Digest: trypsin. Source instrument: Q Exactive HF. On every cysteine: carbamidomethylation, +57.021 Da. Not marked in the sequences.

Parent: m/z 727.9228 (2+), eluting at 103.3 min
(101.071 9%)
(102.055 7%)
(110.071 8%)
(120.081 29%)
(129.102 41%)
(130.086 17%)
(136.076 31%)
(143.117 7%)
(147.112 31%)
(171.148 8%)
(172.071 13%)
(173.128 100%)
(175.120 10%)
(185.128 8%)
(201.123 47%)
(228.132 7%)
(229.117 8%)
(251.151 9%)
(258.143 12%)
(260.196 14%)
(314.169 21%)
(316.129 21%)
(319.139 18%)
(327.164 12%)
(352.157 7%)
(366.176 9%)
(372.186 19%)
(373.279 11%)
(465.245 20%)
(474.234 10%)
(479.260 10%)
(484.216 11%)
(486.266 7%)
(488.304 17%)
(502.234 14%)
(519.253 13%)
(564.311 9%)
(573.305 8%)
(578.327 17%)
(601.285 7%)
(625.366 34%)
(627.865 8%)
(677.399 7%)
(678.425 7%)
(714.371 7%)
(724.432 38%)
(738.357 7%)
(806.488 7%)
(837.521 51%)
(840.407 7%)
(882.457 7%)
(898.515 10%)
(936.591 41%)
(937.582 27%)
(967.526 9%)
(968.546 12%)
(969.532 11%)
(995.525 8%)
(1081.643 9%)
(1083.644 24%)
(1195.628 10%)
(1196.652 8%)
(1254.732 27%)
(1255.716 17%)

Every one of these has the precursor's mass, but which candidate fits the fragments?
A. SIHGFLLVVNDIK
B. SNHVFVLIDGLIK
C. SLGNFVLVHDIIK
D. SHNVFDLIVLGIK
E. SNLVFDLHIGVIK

Answer: C, SLGNFVLVHDIIK.

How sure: 0.99
Fragment matches:
147.11: y1
260.20: y2
373.28: y3
488.30: y4
625.37: y5
724.43: y6
837.52: y7
936.59: y8
1083.64: y9
1254.73: y11
627.87: y11^2
201.12: b2
258.14: b3
372.19: b4
519.25: b5
967.53: b9
1195.63: b11
129.10: y1-H2O
130.09: y1-NH3
502.23: b5-NH3
714.37: b7-NH3
173.13: a2
172.07: internal GN
229.12: internal DI
319.14: internal GNF
366.18: internal HDI
465.25: internal LVHD
479.26: internal HDII
110.07: imm(H)
120.08: imm(F)